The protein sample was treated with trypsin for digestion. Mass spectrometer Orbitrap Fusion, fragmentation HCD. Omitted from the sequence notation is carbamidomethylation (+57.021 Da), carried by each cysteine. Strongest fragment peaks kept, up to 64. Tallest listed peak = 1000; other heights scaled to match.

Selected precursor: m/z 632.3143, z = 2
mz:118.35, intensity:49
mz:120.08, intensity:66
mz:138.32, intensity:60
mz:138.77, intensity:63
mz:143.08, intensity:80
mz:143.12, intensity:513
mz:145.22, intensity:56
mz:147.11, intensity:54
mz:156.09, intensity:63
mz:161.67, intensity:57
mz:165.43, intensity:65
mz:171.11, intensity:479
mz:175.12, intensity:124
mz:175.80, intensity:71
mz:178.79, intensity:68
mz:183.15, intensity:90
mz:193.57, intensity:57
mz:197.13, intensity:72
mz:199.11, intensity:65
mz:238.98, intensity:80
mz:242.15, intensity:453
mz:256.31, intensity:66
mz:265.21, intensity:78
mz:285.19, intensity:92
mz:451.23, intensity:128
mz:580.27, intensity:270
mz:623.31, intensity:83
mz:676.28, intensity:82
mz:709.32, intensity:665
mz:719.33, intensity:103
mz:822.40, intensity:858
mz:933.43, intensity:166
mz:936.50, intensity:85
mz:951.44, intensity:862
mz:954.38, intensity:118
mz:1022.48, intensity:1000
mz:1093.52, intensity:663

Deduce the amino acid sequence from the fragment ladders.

Precursor neutral mass is 1262.614 Da (m/z 632.3143, charge state 2+).

For the y series, read from the C-terminus and start from water plus a proton (19.018):
y1 175.12: +156.10 = R
y3 451.23: +276.11 = a mass that would fit E + F
y4 580.27: +129.04 = E
y5 709.32: +129.05 = E
y6 822.40: +113.08 = L/I
y7 951.44: +129.04 = E
y8 1022.48: +71.04 = A
y9 1093.52: +71.04 = A
Whole peptide (MH+) minus the last y ion: 170.10 = a mass that would fit A + V, or G + L/I

Reading the b ions from the N-terminus, with a proton (1.007) as the start:
b2 171.11: +170.10 = a mass that would fit A + V, or G + L/I
b3 242.15: +71.04 = A

Combined: {170.10}AAELEE{276.11}R. These steps give only the mass of each gap. Each L may be isoleucine.

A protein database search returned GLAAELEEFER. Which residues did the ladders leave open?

170.10 = GL (calculated 170.106)
276.11 = FE (calculated 276.111)
Total: 1262.614 Da calculated, 1262.614 Da from the precursor.

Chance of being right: 0.99
Peaks accounted for: y1+ 175.12 | y3+ 451.23 | y4+ 580.27 | y5+ 709.32 | y6+ 822.40 | y7+ 951.44 | y8+ 1022.48 | y9+ 1093.52 | b2+ 171.11 | b3+ 242.15 | y7-H2O+ 933.43 | a2+ 143.12 | p-H2O++ 623.31 | int(AA) 143.08 | F immonium 120.08